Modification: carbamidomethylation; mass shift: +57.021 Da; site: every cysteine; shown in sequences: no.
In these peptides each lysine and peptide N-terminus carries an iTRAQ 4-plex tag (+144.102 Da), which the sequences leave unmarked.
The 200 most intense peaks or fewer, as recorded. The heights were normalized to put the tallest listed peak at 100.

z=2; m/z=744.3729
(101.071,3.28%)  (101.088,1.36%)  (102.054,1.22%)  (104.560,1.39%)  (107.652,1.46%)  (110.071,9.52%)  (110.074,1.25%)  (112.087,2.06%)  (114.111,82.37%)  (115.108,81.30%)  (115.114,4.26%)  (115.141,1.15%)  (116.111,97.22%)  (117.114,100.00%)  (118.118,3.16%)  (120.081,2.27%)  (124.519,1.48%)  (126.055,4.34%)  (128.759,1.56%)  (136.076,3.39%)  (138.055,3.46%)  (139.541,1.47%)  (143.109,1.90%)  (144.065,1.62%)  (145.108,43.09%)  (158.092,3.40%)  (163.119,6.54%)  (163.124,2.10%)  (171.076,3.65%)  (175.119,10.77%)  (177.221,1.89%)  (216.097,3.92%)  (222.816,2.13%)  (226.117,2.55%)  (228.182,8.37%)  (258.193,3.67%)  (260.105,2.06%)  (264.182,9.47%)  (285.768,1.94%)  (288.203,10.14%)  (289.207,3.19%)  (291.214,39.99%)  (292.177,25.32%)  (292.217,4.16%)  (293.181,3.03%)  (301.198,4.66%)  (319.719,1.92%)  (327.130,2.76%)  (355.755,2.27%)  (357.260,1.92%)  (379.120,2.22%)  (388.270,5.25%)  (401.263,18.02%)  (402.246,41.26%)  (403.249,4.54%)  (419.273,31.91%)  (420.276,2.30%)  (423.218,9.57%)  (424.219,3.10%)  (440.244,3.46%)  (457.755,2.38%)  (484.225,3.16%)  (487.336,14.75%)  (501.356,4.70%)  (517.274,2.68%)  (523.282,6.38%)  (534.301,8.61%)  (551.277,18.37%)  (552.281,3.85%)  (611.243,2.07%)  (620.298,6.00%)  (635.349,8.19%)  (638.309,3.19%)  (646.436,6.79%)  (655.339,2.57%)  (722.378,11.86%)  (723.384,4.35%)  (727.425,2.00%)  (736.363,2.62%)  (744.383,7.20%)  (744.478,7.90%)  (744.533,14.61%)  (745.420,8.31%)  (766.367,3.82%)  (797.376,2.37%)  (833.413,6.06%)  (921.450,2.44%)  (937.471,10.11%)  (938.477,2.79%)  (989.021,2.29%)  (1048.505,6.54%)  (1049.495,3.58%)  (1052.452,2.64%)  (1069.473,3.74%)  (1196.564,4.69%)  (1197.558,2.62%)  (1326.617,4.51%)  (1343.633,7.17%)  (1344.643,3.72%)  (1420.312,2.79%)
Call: FMQSQSTDQK - very high
Modifications: only the fixed ones
Chemical formula: C57[13C]6H102N16[15N]2O21S
Intensity explained: 76%
From protein: Protein SPATA31F3 (Spata31f3, Q80YD3)
Residues: 214-223
Neutral mass: 1486.731 Da
Marked peaks:
ion	m/z
y1	291.214
y2	419.273
y3	534.301
y4	635.349
y5	722.378
y7	937.471
y9	1196.564
b1	292.177
b2	423.218
b3	551.277
b4	638.309
b5	766.367
b8	1069.473
y2-18	401.263
y2-17	402.246
y3-17	517.274
y6-17	833.413
y8-17	1048.505
b4-18	620.298
b8-17	1052.452
a1	264.182
a3	523.282
internal-QS	216.097
internal-MQ	260.105
Imm-Q	101.071
Imm-F	120.081
cleaved tag	145.108
reporter	114.111
reporter	115.108
reporter	115.114
reporter	116.111
reporter	117.114
reporter+i	118.118
y1+i	292.217
b1+i	293.181
y2-17+i	403.249
y2+i	420.276
b2+i	424.219
b3+i	552.281
y5+i	723.384
y7+i	938.477
y9+i	1197.558

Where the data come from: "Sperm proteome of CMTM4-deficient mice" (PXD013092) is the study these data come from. The biological source of the sample is Mus musculus. The sample: material: sperm; itraq mix: Cmtm4 knockout and wild type. The peptides come from proteins digested with trypsin. MS instrument: Q Exactive.